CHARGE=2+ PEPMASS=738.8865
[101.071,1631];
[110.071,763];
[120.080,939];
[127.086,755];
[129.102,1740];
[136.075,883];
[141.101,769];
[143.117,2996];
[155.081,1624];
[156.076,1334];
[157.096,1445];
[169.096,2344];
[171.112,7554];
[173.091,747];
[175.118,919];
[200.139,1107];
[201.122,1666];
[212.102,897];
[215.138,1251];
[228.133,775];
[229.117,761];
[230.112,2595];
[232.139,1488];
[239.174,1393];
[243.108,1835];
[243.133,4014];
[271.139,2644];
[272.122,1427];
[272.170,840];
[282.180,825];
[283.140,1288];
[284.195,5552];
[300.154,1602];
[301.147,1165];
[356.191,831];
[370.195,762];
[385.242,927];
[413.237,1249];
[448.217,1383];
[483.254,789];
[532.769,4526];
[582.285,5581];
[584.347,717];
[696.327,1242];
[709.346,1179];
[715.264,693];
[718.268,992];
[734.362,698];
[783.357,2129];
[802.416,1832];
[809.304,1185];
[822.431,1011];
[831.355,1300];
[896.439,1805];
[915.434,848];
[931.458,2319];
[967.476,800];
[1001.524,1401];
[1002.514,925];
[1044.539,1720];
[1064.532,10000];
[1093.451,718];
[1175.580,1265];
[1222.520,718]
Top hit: AVLEPALSNPEISH, secure, 99%
PTMs: none
Precursor mass error: -2.4 ppm
Measured neutral mass: 1475.758 Da
Fragment annotation: y1 = 156.076 | y2 = 243.108 | y3 = 356.191 | y5 = 582.285 | y6 = 696.327 | y7 = 783.357 | y8 = 896.439 | y9 = 967.476 | y10 = 1064.532 | y10(2+) = 532.769 | b2 = 171.112 | b3 = 284.195 | b4 = 413.237 | a2 = 143.117 | a4 = 385.242 | int. PA-28 = 141.101 | int. PA = 169.096 | int. LS = 201.122 | int. NP = 212.102 | int. LE-28 = 215.138 | int. LE = 243.133 | int. PAL = 282.180 | int. PALSN = 483.254 | Imm-H = 110.071

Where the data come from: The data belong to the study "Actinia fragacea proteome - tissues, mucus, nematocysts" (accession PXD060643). Sample organism: Actinia fragacea. Sample conditions: extract: SDT buffer protein extract, trypsin digest. Proteolysis: trypsin. Tandem mass spectra were obtained on Q Exactive HF by means of HCD fragmentation.